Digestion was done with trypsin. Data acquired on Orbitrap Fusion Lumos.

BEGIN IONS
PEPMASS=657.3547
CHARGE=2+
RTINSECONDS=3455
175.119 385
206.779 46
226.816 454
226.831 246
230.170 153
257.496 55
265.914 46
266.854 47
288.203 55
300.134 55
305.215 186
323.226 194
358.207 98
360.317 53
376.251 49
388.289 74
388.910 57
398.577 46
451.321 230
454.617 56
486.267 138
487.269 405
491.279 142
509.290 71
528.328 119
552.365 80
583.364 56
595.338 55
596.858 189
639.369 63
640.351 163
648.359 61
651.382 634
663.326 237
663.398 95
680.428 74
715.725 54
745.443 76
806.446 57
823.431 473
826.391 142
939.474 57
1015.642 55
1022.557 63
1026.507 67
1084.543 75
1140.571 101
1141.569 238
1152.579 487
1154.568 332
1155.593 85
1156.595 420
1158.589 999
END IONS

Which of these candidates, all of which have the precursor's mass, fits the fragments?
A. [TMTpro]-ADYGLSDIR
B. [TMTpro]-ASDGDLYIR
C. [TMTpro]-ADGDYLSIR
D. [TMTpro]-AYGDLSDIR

[TMTpro]-ADGDYLSIR (C). Match counts for b and y ions: 6 for A, 4 for B, 10 for C and 4 for D.

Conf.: 0.99
Ion assignments: 175.119 -> y1, 288.203 -> y2, 305.215 -> cleaved tag, 358.207 -> y3-NH3, 376.251 -> b1, 491.279 -> b2, 651.382 -> y5, 663.326 -> b4, 823.431 -> y7, 826.391 -> b5, 939.474 -> b6, 1026.507 -> b7